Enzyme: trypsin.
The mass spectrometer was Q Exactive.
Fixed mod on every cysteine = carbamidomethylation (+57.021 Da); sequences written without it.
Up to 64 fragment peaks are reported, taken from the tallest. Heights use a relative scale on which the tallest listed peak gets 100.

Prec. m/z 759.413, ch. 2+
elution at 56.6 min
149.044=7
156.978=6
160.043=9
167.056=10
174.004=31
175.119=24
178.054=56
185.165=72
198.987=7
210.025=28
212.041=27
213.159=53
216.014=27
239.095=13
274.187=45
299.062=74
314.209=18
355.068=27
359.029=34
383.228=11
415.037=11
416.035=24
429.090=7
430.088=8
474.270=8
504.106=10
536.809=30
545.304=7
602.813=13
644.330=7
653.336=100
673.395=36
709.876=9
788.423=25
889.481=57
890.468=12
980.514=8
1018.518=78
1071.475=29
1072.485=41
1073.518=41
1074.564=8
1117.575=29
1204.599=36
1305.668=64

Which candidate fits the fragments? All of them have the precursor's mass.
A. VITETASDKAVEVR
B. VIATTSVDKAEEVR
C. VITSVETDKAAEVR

Candidate C. Compare the matched b and y ions: 9 for A, 6 for B and 16 for C.

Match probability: 0.99
Peak annotations:
175.119 → y1
274.187 → y2
474.270 → y4
545.304 → y5
673.395 → y6
788.423 → y7
889.481 → y8
1018.518 → y9
1117.575 → y10
1204.599 → y11
602.813 → y11 2+
1305.668 → y12
653.336 → y12 2+
709.876 → y13 2+
213.159 → b2
314.209 → b3
644.330 → y12-H2O 2+
383.228 → b4-H2O
185.165 → a2